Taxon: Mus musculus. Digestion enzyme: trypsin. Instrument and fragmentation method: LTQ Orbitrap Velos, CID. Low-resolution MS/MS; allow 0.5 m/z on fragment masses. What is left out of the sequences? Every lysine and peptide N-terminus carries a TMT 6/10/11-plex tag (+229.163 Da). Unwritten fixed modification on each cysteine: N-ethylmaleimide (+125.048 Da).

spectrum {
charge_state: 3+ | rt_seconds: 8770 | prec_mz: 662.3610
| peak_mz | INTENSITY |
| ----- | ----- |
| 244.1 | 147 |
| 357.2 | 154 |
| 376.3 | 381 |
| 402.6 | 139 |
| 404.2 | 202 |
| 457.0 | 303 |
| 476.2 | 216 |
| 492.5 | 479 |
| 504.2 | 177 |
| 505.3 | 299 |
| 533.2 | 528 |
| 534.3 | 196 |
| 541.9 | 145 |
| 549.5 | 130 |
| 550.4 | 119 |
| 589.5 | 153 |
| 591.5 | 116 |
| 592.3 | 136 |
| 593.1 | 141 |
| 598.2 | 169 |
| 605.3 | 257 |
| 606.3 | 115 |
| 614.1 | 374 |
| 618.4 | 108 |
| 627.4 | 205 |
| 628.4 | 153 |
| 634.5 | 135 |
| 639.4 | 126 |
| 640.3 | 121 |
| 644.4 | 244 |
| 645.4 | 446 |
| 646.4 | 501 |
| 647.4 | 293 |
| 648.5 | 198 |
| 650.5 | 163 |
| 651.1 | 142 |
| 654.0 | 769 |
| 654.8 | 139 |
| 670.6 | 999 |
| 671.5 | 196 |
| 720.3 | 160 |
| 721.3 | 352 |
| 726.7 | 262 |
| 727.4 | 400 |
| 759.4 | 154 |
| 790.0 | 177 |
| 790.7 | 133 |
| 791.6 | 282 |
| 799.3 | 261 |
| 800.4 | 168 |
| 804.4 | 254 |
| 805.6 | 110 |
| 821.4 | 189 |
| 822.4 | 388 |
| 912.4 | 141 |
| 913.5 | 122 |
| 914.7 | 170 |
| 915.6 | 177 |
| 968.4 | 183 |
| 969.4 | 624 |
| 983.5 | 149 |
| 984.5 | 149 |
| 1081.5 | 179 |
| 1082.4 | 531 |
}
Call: CVLELADQILETQR - almost certain
Modified residues: only the fixed ones; Chemical formula: C83[13C]4H146N21[15N]O28S; Calculated mass: 1984.0502 Da; Mass error: +5.5 ppm; Explained intensity: 25%; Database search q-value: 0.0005; Protein: Intercellular adhesion molecule 1 (Icam1, P13597); Residues: 292-305; Organism: Mus musculus; Residues whose order the peaks leave open: C1-E4, D7-Q8, T12-R14
Labelled peaks:
y3 404.2
y4 533.2
y4 iso1 534.3
b8^2 614.1
y5 646.4
b9^2 670.6
y6 759.4
b11^2 791.6
b4 799.3
b4 iso1 800.4
b5 912.4
b6 983.5